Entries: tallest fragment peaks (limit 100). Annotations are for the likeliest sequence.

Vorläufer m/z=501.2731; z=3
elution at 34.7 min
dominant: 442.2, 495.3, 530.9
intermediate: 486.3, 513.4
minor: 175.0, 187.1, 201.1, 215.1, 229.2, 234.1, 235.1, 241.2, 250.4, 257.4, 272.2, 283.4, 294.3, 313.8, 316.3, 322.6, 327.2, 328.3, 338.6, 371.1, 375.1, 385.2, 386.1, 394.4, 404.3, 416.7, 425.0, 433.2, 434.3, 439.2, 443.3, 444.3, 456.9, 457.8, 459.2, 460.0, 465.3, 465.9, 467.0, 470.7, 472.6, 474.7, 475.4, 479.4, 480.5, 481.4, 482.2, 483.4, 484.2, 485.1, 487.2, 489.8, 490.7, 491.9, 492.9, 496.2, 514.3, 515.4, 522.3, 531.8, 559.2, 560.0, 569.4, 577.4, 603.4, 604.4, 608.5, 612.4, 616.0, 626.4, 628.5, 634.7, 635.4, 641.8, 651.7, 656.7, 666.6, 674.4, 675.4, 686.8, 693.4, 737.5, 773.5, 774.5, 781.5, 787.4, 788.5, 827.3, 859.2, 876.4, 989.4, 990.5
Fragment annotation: {"272.2": "y2", "313.8": "y6 2+", "385.2": "y3", "386.1": "y3 isotope", "442.2": "y4", "443.3": "y4 isotope", "486.3": "b9-H2O 2+", "513.4": "y5", "514.3": "y5 isotope", "530.9": "b10 2+", "616.0": "b12 2+", "876.4": "b8", "989.4": "b9", "990.5": "b9 isotope"}
Interpretation: FNDLDLGTIAGLPR, probability 99%
Monoisotopic mass: 1500.7936 Da
Cleavages seen: 5 of 13
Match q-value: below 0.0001
From protein: Hydroxylamine reductase (hcp, A0A6N3GR39)
Protein positions: 408-421
Neutral mass: 1500.797 Da

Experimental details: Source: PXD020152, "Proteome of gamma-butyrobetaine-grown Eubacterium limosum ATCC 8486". Sample from Eubacterium limosum. Experimental condition: strain: ATCC 8486; genome: CP019962.1; material: cells; treatment: gamma-butyrobetaine as growth substrate; dose: 50 mM; medium: defined anaerobic low salt medium. Protease used: trypsin. Spectrometer: Orbitrap Fusion. Fragments were measured at unit resolution, so match them within 0.5 m/z.